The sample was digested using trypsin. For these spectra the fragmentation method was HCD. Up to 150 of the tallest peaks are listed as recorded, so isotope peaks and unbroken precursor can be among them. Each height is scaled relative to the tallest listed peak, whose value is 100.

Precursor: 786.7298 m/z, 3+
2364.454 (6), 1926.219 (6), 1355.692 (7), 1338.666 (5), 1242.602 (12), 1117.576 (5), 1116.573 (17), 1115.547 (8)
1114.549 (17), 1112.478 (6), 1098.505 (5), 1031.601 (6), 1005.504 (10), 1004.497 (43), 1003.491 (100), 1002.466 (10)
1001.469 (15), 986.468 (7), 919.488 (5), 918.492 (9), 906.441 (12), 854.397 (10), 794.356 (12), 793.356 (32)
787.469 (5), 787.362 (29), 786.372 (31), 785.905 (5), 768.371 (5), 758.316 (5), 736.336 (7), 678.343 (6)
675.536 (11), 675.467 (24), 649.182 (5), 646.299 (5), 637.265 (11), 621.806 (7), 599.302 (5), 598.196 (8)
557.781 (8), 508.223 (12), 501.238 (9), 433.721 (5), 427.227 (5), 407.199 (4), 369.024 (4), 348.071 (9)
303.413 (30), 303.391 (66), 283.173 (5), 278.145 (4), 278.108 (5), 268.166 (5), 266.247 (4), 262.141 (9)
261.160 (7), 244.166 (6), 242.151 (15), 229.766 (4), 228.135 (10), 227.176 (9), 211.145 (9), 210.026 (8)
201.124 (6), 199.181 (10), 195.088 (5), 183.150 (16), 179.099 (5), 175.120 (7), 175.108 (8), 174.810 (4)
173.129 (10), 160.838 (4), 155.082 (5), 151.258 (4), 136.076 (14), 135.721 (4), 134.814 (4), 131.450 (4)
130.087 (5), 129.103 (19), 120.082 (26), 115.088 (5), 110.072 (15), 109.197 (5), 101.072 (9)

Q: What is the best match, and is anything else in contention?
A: SKMNHNAAFIQLPIGVESNC[+57.0215]K [0.99]

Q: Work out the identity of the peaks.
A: 101.072 [imm Q], 110.072 [imm H], 120.082 [imm F], 129.103 [y1-18], 130.087 [y1-17], 183.150 [int LP-28], 211.145 [int LP], 242.151 [int IQ], 261.160 [int FI], 268.166 [int PIG], 501.238 [b9^2], 508.223 [y4], 557.781 [b10^2], 621.806 [b11^2], 637.265 [y5], 678.343 [b12^2], 736.336 [y6], 793.356 [y7], 794.356 [y7 isotope], 854.397 [b8], 906.441 [y8], 986.468 [y9-17], 1001.469 [b9], 1002.466 [b9 isotope], 1003.491 [y9], 1004.497 [y9 isotope], 1005.504 [y9 2nd isotope], 1114.549 [b10], 1115.547 [b10 isotope], 1116.573 [y10], 1117.576 [y10 isotope], 1242.602 [b11], 1338.666 [b12-17], 1355.692 [b12]

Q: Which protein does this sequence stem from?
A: Elongation factor G, mitochondrial (mEFG1, Q9VM33), residues 188 to 208.

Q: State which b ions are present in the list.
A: b8, b9, b10, b11 and b12.